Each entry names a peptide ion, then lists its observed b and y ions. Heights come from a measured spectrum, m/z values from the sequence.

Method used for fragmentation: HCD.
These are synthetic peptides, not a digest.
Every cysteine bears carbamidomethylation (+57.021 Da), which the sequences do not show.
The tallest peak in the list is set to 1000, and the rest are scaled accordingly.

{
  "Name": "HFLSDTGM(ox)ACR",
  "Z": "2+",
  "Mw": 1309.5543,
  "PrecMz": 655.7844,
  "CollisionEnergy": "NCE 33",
  "ions": [[175.119, 108, "y1+"], [285.135, 1000, "b2+"], [398.219, 84, "b3+"], [485.251, 28, "b4+"], [600.278, 43, "b5+"], [758.347, 23, "b7+"]]
}

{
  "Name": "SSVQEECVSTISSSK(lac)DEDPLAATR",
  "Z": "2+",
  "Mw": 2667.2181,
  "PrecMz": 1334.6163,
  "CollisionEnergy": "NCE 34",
  "ions": [[175.119, 183, "y1+"], [276.167, 80, "y2+"], [347.204, 104, "y3+"], [402.198, 54, "b4+"], [418.241, 78, "y4+"], [628.378, 1000, "y6+"], [660.284, 49, "b6+"], [743.405, 66, "y7+"], [872.447, 134, "y8+"], [987.474, 74, "y9+"], [1274.622, 199, "y11+"], [1361.654, 73, "y12+"], [1448.686, 386, "y13+"], [1561.770, 53, "y14+"], [1662.818, 74, "y15+"], [1749.850, 185, "y16+"]]
}

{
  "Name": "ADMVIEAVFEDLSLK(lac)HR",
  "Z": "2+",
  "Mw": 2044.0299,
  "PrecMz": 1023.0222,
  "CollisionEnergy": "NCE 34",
  "ions": [[175.119, 873, "y1+"], [187.071, 82, "b2+"], [312.178, 191, "y2+"], [318.112, 819, "b3+"], [417.180, 595, "b4+"], [512.294, 165, "y3+"], [530.264, 183, "b5+"], [625.378, 118, "y4+"], [712.410, 154, "y5+"], [730.344, 120, "b7+"], [825.494, 381, "y6+"], [940.521, 280, "y7+"], [1069.564, 315, "y8+"], [1216.632, 1000, "y9+"], [1315.700, 494, "y10+"], [1386.738, 427, "y11+"], [1515.780, 561, "y12+"], [1628.864, 245, "y13+"]]
}

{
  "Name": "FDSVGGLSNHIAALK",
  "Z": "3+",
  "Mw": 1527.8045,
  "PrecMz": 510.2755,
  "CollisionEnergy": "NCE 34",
  "ions": [[147.113, 827, "y1+"], [260.197, 329, "y2+"], [263.103, 1000, "b2+"], [331.234, 243, "y3+"], [350.135, 269, "b3+"], [383.732, 37, "y7++"], [402.271, 422, "y4+"], [427.248, 221, "y8++"], [483.790, 130, "y9++"], [506.225, 79, "b5+"], [512.301, 210, "y10++"], [515.355, 289, "y5+"], [540.812, 935, "y11++"], [590.346, 203, "y12++"], [633.862, 107, "y13++"], [652.414, 250, "y6+"], [766.457, 261, "y7+"], [853.489, 663, "y8+"], [966.573, 113, "y9+"], [1023.595, 139, "y10+"], [1080.616, 902, "y11+"]]
}

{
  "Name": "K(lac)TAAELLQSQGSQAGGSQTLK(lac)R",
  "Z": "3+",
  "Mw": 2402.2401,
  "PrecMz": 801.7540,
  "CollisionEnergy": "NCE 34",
  "ions": [[175.119, 288, "y1+"], [302.171, 141, "b2+"], [373.208, 159, "b3+"], [375.235, 146, "y2+"], [400.232, 55, "b7++"], [444.245, 59, "b4+"], [459.754, 16, "y8++"], [488.319, 99, "y3+"], [495.272, 16, "y9++"], [507.777, 38, "b9++"], [573.288, 131, "b5+"], [589.367, 164, "y4+"], [600.317, 48, "b11++"], [686.372, 277, "b6+"], [717.425, 73, "y5+"], [799.456, 111, "b7+"], [804.457, 91, "y6+"], [861.479, 277, "y7+"], [918.500, 1000, "y8+"], [927.515, 88, "b8+"], [980.508, 30, "y18++"], [989.537, 608, "y9+"], [1014.547, 34, "b9+"], [1117.596, 192, "y10+"], [1204.628, 111, "y11+"], [1261.650, 264, "y12+"], [1286.659, 25, "b12+"], [1389.708, 26, "y13+"], [1476.740, 59, "y14+"]]
}

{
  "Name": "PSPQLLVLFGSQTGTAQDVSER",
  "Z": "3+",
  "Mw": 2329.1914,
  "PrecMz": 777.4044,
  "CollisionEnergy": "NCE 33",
  "ions": [[175.119, 244, "y1+"], [185.092, 73, "b2+"], [304.162, 70, "y2+"], [391.194, 373, "y3+"], [410.203, 246, "b4+"], [490.262, 347, "y4+"], [523.287, 350, "b5+"], [605.289, 269, "y5+"], [636.372, 509, "b6+"], [733.348, 429, "y6+"], [735.440, 572, "b7+"], [804.385, 413, "y7+"], [848.524, 228, "b8+"], [905.432, 257, "y8+"], [962.454, 1000, "y9+"], [995.592, 95, "b9+"], [1063.501, 674, "y10+"], [1191.560, 112, "y11+"], [1278.592, 67, "y12+"], [1335.614, 230, "y13+"], [1482.682, 58, "y14+"]]
}

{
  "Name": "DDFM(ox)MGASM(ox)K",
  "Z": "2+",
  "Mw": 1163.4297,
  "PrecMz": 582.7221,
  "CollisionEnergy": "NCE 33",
  "ions": [[147.113, 417, "y1+"], [231.061, 328, "b2+"], [294.148, 176, "y2+"], [378.130, 551, "b3+"], [381.180, 337, "y3+"], [394.161, 44, "y7++"], [452.217, 147, "y4+"], [467.695, 65, "y8++"], [509.239, 847, "y5+"], [525.165, 266, "b4+"], [640.279, 1000, "y6+"], [787.315, 414, "y7+"], [934.383, 95, "y8+"]]
}

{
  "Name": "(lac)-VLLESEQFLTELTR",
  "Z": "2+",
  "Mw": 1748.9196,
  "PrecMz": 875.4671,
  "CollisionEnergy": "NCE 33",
  "ions": [[175.119, 463, "y1+"], [276.167, 104, "y2+"], [285.181, 1000, "b2+"], [389.251, 183, "y3+"], [398.265, 358, "b3+"], [518.293, 149, "y4+"], [527.308, 127, "b4+"], [619.341, 349, "y5+"], [732.425, 233, "y6+"], [879.493, 297, "y7+"], [1007.552, 246, "y8+"], [1131.593, 80, "b9+"], [1136.595, 229, "y9+"], [1223.627, 769, "y10+"], [1352.669, 485, "y11+"], [1465.753, 107, "y12+"]]
}

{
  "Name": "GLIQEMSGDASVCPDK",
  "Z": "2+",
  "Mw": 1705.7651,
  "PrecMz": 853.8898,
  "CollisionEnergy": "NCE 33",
  "ions": [[147.113, 320, "y1+"], [171.113, 308, "b2+"], [262.140, 166, "y2+"], [284.197, 312, "b3+"], [359.193, 1000, "y3+"], [412.255, 75, "b4+"], [446.197, 58, "y8++"], [519.223, 956, "y4+"], [541.298, 133, "b5+"], [618.292, 139, "y5+"], [705.324, 283, "y6+"], [776.361, 363, "y7+"], [891.388, 118, "y8+"], [931.419, 33, "b9+"], [948.409, 396, "y9+"], [1035.441, 570, "y10+"], [1166.482, 349, "y11+"], [1295.524, 217, "y12+"]]
}

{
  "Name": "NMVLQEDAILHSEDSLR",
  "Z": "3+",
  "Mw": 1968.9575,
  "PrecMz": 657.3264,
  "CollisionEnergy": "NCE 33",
  "ions": [[175.119, 188, "y1+"], [246.091, 798, "b2+"], [288.203, 25, "y2+"], [345.159, 617, "b3+"], [375.235, 333, "y3+"], [422.201, 149, "y7++"], [458.243, 39, "b4+"], [478.743, 86, "y8++"], [490.262, 500, "y4+"], [535.285, 52, "y9++"], [570.804, 128, "y10++"], [619.305, 86, "y5+"], [628.318, 154, "y11++"], [692.839, 217, "y12++"], [706.337, 627, "y6+"], [756.868, 226, "y13++"], [813.410, 511, "y14++"], [843.396, 1000, "y7+"], [862.944, 256, "y15++"], [956.480, 978, "y8+"], [1069.564, 255, "y9+"], [1140.601, 197, "y10+"], [1255.628, 227, "y11+"], [1384.670, 289, "y12+"], [1512.729, 33, "y13+"]]
}

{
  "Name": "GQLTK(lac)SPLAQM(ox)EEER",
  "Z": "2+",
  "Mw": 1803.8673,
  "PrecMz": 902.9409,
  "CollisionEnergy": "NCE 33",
  "ions": [[175.119, 169, "y1+"], [186.087, 845, "b2+"], [299.171, 219, "b3+"], [304.162, 148, "y2+"], [400.219, 163, "b4+"], [433.204, 72, "y3+"], [559.761, 90, "y9++"], [562.247, 70, "y4+"], [600.335, 75, "b5+"], [603.277, 24, "y10++"], [622.321, 48, "b11++"], [687.367, 33, "b6+"], [709.282, 79, "y5+"], [837.341, 185, "y6+"], [908.378, 227, "y7+"], [1021.462, 74, "y8+"], [1118.515, 1000, "y9+"], [1205.547, 725, "y10+"], [1405.663, 218, "y11+"], [1506.710, 133, "y12+"]]
}

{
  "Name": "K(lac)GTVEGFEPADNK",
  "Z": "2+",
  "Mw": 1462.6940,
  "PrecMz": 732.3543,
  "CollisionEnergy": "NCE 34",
  "ions": [[147.113, 68, "y1+"], [258.145, 352, "b2+"], [261.156, 292, "y2+"], [359.193, 542, "b3+"], [376.183, 127, "y3+"], [447.220, 52, "y4+"], [458.261, 37, "b4+"], [544.273, 1000, "y5+"], [587.304, 29, "b5+"], [673.315, 75, "y6+"], [820.384, 55, "y7+"], [877.405, 303, "y8+"], [920.436, 20, "b8+"], [1006.448, 290, "y9+"], [1105.516, 140, "y10+"], [1206.564, 72, "y11+"], [1263.585, 90, "y12+"]]
}

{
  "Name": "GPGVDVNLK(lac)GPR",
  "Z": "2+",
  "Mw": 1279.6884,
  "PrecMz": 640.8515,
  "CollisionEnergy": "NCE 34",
  "ions": [[155.081, 209, "b2+"], [175.119, 112, "y1+"], [212.103, 260, "b3+"], [272.172, 38, "y2+"], [311.171, 80, "b4+"], [329.193, 195, "y3+"], [426.198, 59, "b5+"], [428.256, 16, "y7++"], [525.267, 13, "b6+"], [529.309, 115, "y4+"], [563.814, 17, "y10++"], [612.341, 73, "y11++"], [642.393, 108, "y5+"], [756.436, 339, "y6+"], [855.505, 322, "y7+"], [952.510, 14, "b9+"], [970.532, 1000, "y8+"], [1069.600, 108, "y9+"], [1126.621, 370, "y10+"]]
}